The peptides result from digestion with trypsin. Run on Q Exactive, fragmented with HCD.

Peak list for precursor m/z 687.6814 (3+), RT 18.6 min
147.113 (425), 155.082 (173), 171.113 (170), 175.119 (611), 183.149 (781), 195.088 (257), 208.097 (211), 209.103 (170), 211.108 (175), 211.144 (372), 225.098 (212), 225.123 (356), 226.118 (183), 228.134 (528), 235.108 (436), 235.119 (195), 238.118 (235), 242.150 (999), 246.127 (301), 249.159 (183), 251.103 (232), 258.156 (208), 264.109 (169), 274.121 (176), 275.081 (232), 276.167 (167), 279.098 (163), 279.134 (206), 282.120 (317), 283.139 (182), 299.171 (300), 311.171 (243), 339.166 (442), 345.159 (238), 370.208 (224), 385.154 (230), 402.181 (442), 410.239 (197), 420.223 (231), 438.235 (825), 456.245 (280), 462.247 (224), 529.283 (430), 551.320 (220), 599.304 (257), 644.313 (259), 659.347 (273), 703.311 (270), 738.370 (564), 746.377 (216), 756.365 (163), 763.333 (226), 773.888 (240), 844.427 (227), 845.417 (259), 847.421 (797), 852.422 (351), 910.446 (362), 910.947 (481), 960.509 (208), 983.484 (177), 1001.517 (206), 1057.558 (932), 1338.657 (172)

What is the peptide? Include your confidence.
LQC[Carbamidomethyl]LAHGSHPITFHWTR (99%)

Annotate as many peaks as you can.
m/z 175.119: y1
m/z 276.167: y2
m/z 462.247: y3
m/z 599.304: y4
m/z 746.377: y5
m/z 847.421: y6
m/z 960.509: y7
m/z 1057.558: y8
m/z 529.283: y8 2+
m/z 738.370: y12 2+
m/z 773.888: y13 2+
m/z 910.446: y15 2+
m/z 242.150: b2
m/z 402.181: b3
m/z 258.156: y2-H2O
m/z 225.123: b2-NH3
m/z 385.154: b3-NH3
m/z 264.109: internal HGS-H2O
m/z 282.120: internal HGS
m/z 345.159: internal C[Carbamidomethyl]LA
m/z 910.947: y15 2+ isotope

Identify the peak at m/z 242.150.
m/z 242.150, ion b2, the first 2 residues (LQ), charge 1+.